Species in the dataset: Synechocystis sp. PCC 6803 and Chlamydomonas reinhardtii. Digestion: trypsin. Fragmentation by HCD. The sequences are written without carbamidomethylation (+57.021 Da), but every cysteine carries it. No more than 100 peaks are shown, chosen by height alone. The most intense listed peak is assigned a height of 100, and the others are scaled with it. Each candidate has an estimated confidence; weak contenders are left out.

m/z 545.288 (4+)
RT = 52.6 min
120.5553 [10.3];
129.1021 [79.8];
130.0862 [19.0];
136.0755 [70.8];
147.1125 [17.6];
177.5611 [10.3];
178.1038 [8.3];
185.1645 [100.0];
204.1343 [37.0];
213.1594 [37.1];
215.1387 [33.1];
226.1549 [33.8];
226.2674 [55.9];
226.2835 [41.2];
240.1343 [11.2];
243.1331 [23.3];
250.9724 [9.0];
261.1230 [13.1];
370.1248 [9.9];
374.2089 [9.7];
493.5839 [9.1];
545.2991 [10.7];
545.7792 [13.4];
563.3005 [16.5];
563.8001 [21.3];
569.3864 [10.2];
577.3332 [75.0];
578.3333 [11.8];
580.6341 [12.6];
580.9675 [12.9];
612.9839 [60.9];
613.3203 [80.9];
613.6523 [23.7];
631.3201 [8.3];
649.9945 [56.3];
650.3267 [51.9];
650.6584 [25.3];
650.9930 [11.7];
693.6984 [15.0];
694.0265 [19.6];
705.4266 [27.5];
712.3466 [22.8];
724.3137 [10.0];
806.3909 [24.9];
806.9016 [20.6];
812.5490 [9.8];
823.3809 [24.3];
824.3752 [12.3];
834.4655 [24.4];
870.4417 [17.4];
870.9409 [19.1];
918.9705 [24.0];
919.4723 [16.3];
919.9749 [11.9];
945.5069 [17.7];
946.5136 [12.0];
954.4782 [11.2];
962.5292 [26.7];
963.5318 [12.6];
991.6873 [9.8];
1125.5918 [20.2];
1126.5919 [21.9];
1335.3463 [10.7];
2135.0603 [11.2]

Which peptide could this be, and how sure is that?
VLEPKEEEVYQEKPYIGK (prob. 99%)

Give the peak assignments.
129.1021 is y1-H2O | 130.0862 is y1-NH3 | 136.0755 is imm Y | 147.1125 is y1 | 185.1645 is a2 | 204.1343 is y2 | 213.1594 is b2 | 215.1387 is internal LE-CO | 226.1549 is internal PK | 243.1331 is internal LE | 261.1230 is internal PY | 374.2089 is internal PYI | 563.3005 is y9++ | 563.8001 is y9++ 13C | 577.3332 is y5 | 578.3333 is y5 13C | 580.6341 is y14+++ | 580.9675 is y14+++ 13C | 612.9839 is y15+++ | 613.3203 is y15+++ 13C | 613.6523 is y15+++ 13C2 | 693.6984 is y17+++ | 694.0265 is y17+++ 13C | 705.4266 is y6 | 712.3466 is internal PKEEEV | 806.3909 is y13++ | 834.4655 is y7 | 870.4417 is y14++ | 870.9409 is y14++ 13C | 918.9705 is y15++ | 919.4723 is y15++ 13C | 919.9749 is y15++ 13C2 | 945.5069 is y8-NH3 | 946.5136 is y8-NH3 13C | 954.4782 is b8 | 962.5292 is y8 | 963.5318 is y8 13C | 1125.5918 is y9 | 1126.5919 is y9 13C

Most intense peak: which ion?
The ion observed at m/z 185.1645 is a2. It represents the first 2 residues (VL), charge 1+, minus CO.